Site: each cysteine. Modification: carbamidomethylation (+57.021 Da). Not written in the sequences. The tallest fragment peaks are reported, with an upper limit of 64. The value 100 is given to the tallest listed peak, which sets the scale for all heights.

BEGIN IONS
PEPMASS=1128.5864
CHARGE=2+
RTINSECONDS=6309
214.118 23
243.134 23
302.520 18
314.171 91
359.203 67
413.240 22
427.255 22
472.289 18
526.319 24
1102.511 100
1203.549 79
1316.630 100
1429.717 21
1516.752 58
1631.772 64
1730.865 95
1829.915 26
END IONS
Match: LEALVVDSILTGEADEELPSR - 0.99
Chemical formula: C97H162N24O37
Calculated mass: 2255.1533 Da
Error: +2.2 ppm
Backbone bonds with an ion: 12 of 20
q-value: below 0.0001
Precursor neutral mass: 2255.158 Da
Order taken from the database: L1-E2, G12-E17, P19-R21
Ions assigned:
- 243.134: b(2)
- 314.171: b(3)
- 359.203: y(3)
- 413.240: int. EALV
- 427.255: b(4)
- 472.289: y(4)
- 526.319: b(5)
- 1102.511: y(10)
- 1203.549: y(11)
- 1316.630: y(12)
- 1429.717: y(13)
- 1516.752: y(14)
- 1631.772: y(15)
- 1730.865: y(16)
- 1829.915: y(17)

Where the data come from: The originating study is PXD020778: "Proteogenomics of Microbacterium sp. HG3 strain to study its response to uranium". The origin of the sample is Microbacterium sp. Conditions of this sample: strain: HG3. Digestion of the proteins employed trypsin. Acquisition instrument: Q Exactive HF.